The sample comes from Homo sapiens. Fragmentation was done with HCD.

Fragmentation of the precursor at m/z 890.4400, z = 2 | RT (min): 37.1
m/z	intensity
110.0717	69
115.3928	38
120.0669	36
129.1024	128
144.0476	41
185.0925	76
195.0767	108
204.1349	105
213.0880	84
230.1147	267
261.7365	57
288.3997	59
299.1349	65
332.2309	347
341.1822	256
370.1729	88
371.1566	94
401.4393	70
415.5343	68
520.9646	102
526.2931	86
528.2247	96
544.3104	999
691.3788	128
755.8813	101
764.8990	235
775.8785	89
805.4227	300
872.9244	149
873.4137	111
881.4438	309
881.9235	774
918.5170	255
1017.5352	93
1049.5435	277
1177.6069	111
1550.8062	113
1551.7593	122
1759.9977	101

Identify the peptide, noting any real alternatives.
QTSASQQMLNFPDKGK
Confidence: secure

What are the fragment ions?
y5 at 544.3104, p-NH3^2 at 881.9235, y3 at 332.2309, p-H2O^2 at 881.4438, y7 at 805.4227, y9 at 1049.5435, b2 at 230.1147, internal PDK at 341.1822, y6 at 691.3788, y1-H2O at 129.1024, y10 at 1177.6069, y2 at 204.1349, b4-NH3 at 371.1566, b4-H2O at 370.1729, b2-NH3 at 213.0880, b3-H2O at 299.1349